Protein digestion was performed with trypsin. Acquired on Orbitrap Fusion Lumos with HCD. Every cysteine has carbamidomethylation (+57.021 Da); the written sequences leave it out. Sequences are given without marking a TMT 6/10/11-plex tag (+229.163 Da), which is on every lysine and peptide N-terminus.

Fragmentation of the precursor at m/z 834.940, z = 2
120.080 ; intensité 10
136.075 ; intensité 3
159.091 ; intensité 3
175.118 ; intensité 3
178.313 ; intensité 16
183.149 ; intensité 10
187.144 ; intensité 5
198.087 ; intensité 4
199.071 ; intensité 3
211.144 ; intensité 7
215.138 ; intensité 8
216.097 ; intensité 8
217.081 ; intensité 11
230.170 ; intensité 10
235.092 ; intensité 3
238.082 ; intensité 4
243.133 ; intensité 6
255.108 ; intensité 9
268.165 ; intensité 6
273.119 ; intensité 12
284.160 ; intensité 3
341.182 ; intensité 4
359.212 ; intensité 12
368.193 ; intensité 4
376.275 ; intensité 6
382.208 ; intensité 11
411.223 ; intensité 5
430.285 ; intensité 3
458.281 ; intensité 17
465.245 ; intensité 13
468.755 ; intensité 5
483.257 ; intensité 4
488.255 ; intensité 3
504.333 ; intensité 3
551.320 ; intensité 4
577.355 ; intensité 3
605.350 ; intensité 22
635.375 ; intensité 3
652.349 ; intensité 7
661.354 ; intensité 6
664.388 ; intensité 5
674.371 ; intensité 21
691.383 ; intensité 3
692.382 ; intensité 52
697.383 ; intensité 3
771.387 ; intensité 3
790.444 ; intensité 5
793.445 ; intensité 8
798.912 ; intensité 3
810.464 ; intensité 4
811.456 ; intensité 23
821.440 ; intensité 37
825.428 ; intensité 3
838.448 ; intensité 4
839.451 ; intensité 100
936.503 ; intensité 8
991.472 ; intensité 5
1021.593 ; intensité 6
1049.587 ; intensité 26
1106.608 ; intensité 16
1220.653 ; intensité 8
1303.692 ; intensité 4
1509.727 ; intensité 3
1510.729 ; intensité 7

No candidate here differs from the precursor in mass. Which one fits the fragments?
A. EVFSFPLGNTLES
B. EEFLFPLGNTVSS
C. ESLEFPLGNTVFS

EVFSFPLGNTLES, labeled A.

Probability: 99%
Peak assignments: 839.451 = b5; 692.382 = b4; 821.440 = b5-H2O; 1049.587 = b7; 811.456 = a5; 605.350 = b3; 674.371 = b4-H2O; 458.281 = b2; 1106.608 = b8; 273.119 = internal GNT; 359.212 = b1; 217.081 = y2-H2O; 382.208 = internal PLGN; 230.170 = whole tag; 120.080 = imm. F; 183.149 = internal PL-CO; 255.108 = internal GNT-H2O; 215.138 = internal TL; 1220.653 = b9; 936.503 = b6; 216.097 = internal NT; 211.144 = internal PL; 268.165 = internal PLG; 1021.593 = a7; 243.133 = internal LE; 664.388 = a4; 187.144 = internal TL-CO; 1303.692 = b10-H2O; 198.087 = internal NT-H2O; 483.257 = internal PLGNT; 430.285 = a2; 577.355 = a3; 235.092 = y2